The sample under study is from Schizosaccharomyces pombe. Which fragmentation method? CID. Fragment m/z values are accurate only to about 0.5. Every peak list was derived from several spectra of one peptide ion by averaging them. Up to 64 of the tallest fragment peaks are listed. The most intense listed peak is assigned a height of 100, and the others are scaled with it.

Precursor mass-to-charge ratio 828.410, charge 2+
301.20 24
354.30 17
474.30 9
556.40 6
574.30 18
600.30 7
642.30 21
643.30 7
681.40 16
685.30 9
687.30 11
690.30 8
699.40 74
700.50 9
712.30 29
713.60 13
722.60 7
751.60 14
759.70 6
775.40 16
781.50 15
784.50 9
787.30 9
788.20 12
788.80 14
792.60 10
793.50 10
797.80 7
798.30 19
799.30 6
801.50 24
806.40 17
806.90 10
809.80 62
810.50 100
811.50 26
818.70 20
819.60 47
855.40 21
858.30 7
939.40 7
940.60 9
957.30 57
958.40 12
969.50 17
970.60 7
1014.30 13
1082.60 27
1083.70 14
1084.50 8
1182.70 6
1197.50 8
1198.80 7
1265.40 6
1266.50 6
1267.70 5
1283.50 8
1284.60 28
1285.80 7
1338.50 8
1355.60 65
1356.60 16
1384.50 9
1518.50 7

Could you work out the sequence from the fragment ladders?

With a charge of 2+, the precursor at m/z 828.410 amounts to 1654.805 Da as a neutral molecule.

y ladder from the C-terminus, baseline water + proton = 19.018:
y(n) 474.30: +455.28 = a gap of unknown composition
y(n) 642.30: +168.00 = a gap that may be A + P (this step gives no order)
y(n) 699.40: +57.10 = G
y(n) 798.30: +98.90 = V
y(n) 855.40: +57.10 = G
y(n) 969.50: +114.10 = N
y(n) 1082.60: +113.10 = L/I
y(n) 1197.50: +114.90 = D
y(n) 1284.60: +87.10 = S
y(n) 1355.60: +71.00 = A
Remainder from the last y ion to MH+: 300.21 = a gap that may be H + Y, or N + W (this step gives no order)

Starting from a proton (1.007), the b series reads from the N-terminus:
b2 301.20: +300.19 = a gap that may be H + Y, or N + W (this step gives no order)
b(n) 574.30: +273.10 = a gap that may be S + W (this step gives no order)
b(n) 687.30: +113.00 = L/I
b(n) 801.50: +114.20 = N
b(n) 858.30: +56.80 = G
b(n) 957.30: +99.00 = V
b(n) 1014.30: +57.00 = G
b(n) 1182.70: +168.40 = a gap that may be A + P (this step gives no order)
b(n) 1283.50: +100.80 = T
b(n) 1384.50: +101.00 = T
Gap between the last b ion and the whole peptide (MH+, less water): 253.30 = a gap that may be P + R (this step gives no order)

Reading, N- to C-terminus: [gap 300.19]ASDLNGVG[gap 168.40]TT[gap 253.30] (unresolved stretches are given as masses). L is written for L/I.

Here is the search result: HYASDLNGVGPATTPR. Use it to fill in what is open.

Gap 300.19 -> HY (300.122)
Gap 168.40 -> PA (168.090)
Gap 253.30 -> PR (253.154)
The peptide's calculated mass is 1654.806 Da.

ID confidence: 0.99
Marked peaks:
474.30 → y4
642.30 → y6
699.40 → y7
798.30 → y8
855.40 → y9
969.50 → y10
1082.60 → y11
1197.50 → y12
1284.60 → y13
1355.60 → y14
301.20 → b2
574.30 → b5
687.30 → b6
801.50 → b7
858.30 → b8
957.30 → b9
1014.30 → b10
1182.70 → b12
1283.50 → b13
1384.50 → b14
681.40 → y7-H2O
354.30 → b3-H2O
939.40 → b9-H2O
1265.40 → b13-H2O
819.60 → precursor-H2O^2+
643.30 → y6 isotope
700.50 → y7 isotope
799.30 → y8 isotope
958.40 → b9 isotope
970.60 → y10 isotope
1083.70 → y11 isotope
1356.60 → y14 isotope